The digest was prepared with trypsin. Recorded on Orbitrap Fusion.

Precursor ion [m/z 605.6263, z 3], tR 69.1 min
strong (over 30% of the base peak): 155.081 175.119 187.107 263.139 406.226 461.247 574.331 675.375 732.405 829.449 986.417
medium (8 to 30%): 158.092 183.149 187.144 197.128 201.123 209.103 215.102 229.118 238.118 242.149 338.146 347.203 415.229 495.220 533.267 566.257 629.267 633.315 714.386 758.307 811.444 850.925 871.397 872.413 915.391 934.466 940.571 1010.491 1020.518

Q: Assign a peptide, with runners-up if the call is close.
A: AGYEAHELDPGTLNATR (very high, 99%)

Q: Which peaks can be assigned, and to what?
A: {"461.247": "y4", "175.119": "y1", "986.417": "b9", "829.449": "y8", "574.331": "y5", "732.405": "y7", "406.226": "y8-H2O++", "155.081": "internal PG", "675.375": "y6", "811.444": "y8-H2O", "495.220": "internal HELD", "347.203": "y3", "338.146": "internal EAH", "415.229": "y8++", "201.123": "internal LD-CO", "714.386": "y7-H2O", "229.118": "internal LD", "158.092": "y1-NH3", "758.307": "b7", "629.267": "b6", "209.103": "internal AH", "871.397": "b8", "872.413": "y16++"}

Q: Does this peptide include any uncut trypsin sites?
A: No missed sites.

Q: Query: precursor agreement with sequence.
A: Since the calculated m/z is 605.6271, the error works out to -1.3 ppm.

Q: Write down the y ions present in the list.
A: y1, y3, y4, y5, y6, y7, y8 and y16.

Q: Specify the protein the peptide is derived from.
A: Copper-translocating P-type ATPase (SPO3520, Q5LMP3, Ruegeria pomeroyi), residues 90 to 106.